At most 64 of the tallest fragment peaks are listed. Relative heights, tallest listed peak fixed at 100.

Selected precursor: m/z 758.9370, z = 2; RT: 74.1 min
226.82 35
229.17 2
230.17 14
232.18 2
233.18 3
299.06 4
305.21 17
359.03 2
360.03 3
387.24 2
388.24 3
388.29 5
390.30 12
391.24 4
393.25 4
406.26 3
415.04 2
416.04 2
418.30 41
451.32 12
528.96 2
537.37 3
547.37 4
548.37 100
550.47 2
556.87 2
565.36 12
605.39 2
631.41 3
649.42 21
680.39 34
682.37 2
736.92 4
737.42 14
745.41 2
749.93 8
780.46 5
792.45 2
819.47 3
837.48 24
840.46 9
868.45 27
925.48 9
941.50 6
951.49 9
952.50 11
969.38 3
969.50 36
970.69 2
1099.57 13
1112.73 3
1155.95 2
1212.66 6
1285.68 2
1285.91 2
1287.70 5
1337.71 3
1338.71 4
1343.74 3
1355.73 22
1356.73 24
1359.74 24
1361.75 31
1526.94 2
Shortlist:
1. (+304.21)-LFDGMTPK(+304.21) (confidence 0.99)
Modified residues: a TMTpro tag on the N-terminus and a TMTpro tag on K8 | Monoisotopic mass: 1515.8616 Da | Precursor mass error: -1.4 ppm | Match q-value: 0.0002 | Protein match: HTH cro/C1-type domain-containing protein (Bd1749, Q6MM90) | Protein positions: 101-108 | Observed mass: 1515.859 Da | Residues whose order the peaks leave open: none
Labelled peaks: 305.21 [cleaved tag], 390.30 [a1], 418.30 [b1], 451.32 [y1], 537.37 [a2], 548.37 [y2], 565.36 [b2], 631.41 [y3-H2O], 649.42 [y3], 680.39 [b3], 737.42 [b4], 749.93 [parent-H2O 2+], 780.46 [y4], 819.47 [y5-H2O], 837.48 [y5], 840.46 [a5], 868.45 [b5], 941.50 [a6], 951.49 [b6-H2O], 952.50 [y6], 969.50 [b6], 1099.57 [y7]

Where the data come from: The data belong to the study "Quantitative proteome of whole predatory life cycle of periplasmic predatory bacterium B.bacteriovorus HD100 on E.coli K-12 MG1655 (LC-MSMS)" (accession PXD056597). The sample under study is from Bdellovibrio bacteriovorus HD100. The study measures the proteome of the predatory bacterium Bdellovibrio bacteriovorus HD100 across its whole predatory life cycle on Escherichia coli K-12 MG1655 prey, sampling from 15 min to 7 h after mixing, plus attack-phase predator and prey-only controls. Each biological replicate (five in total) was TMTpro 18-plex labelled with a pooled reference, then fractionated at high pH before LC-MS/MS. Sample conditions: strain: HD100 and K-12 MG1655; material: cell pellet; genotype: wild type; medium: Ca/HEPES buffer. Proteolytic enzyme: trypsin. The mass spectrometer was Orbitrap Fusion Lumos.